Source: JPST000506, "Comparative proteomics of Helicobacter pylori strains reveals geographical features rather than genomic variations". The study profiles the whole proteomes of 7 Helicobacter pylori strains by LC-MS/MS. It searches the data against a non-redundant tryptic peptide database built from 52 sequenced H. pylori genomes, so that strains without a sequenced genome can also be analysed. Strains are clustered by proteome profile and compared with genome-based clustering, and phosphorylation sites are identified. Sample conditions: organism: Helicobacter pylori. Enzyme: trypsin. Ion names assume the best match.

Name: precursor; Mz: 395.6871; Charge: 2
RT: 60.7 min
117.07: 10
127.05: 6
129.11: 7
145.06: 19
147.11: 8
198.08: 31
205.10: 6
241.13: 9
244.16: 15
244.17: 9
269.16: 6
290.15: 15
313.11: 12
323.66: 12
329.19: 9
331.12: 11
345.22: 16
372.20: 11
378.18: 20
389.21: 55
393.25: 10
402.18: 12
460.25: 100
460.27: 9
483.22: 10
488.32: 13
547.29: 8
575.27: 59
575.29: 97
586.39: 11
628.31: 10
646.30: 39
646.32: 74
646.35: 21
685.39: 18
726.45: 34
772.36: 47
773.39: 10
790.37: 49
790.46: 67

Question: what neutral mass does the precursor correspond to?
By the relation M = (m/z − 1.00728) × 2, M is 789.360 Da.

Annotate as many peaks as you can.
290.15: y2, 389.21: y3, 460.25: y4, 575.29: y5, 646.32: y6, 323.66: y6 2+, 145.06: b2, 331.12: b4, 628.31: y6-H2O, 127.05: b2-H2O, 198.08: b3-H2O, 313.11: b4-H2O, 483.22: b6-H2O, 117.07: a2, 790.37: parent

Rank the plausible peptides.
GSADAVRD (secure)

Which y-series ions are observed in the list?
y2, y3, y4, y5 and y6.

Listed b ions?
b2 and b4.

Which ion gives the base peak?
You are looking at y4 at m/z 460.25, which corresponds to the last 4 residues (AVRD), charge 1+.

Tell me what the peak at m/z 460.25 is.
That's y4 at m/z 460.25, in other words the last 4 residues (AVRD), charge 1+.